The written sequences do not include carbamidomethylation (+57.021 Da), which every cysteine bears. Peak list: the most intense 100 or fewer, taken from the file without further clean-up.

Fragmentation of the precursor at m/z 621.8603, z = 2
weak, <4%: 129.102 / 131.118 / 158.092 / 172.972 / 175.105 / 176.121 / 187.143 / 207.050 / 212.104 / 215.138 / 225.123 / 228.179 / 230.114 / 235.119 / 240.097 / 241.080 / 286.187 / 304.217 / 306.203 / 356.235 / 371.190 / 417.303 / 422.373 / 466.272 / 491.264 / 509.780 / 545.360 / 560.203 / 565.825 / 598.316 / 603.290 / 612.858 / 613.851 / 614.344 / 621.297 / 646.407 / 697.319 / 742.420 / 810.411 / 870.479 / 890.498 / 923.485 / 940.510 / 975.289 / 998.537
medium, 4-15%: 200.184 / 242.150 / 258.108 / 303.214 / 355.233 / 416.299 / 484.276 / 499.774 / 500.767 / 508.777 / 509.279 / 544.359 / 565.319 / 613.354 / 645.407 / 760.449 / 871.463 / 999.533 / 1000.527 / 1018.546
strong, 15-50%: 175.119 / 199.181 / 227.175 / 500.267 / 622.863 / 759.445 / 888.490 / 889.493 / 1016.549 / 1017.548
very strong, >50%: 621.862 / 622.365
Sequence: LLQQ[+0.9840]NTQLKR [99%]
PTMs: deamidation on Q4; Formula: C53H95N17O17; Error: -2.5 ppm; Taxon: Homo sapiens; Residues the ladder does not order: none
Peak identities:
158.092 → y1-NH3
175.119 → y1
176.121 → y1 M+1
199.181 → a2
200.184 → a2 M+1
212.104 → internal TQ-H2O
227.175 → b2
228.179 → b2 M+1
230.114 → internal TQ
242.150 → internal LQ
258.108 → internal QQ[+0.9840]
286.187 → y2-NH3
303.214 → y2
304.217 → y2 M+1
355.233 → b3
356.235 → b3 M+1
371.190 → internal LQQ[+0.9840]
416.299 → y3
417.303 → y3 M+1
484.276 → b4
499.774 → y8-H2O²⁺
500.267 → y8-NH3²⁺
500.767 → y8-NH3²⁺ M+1
508.777 → y8²⁺
509.279 → y8²⁺ M+1
509.780 → y8²⁺ M+2
544.359 → y4
545.360 → y4 M+1
565.319 → y9²⁺
565.825 → y9²⁺ M+1
598.316 → b5
612.858 → precursor-H2O²⁺
613.354 → precursor-NH3²⁺
613.851 → precursor-NH3²⁺ M+1
621.862 → precursor²⁺
622.365 → precursor²⁺ M+1
622.863 → precursor²⁺ M+2
645.407 → y5
646.407 → y5 M+1
742.420 → y6-NH3
759.445 → y6
760.449 → y6 M+1
870.479 → y7-H2O
871.463 → y7-NH3
888.490 → y7
889.493 → y7 M+1
890.498 → y7 M+2
923.485 → b8-NH3
940.510 → b8
998.537 → y8-H2O
1016.549 → y8
1017.548 → y8 M+1
1018.546 → y8 M+2

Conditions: The sample analysed here came from Homo sapiens. Cleaved with trypsin. Fragmentation by HCD.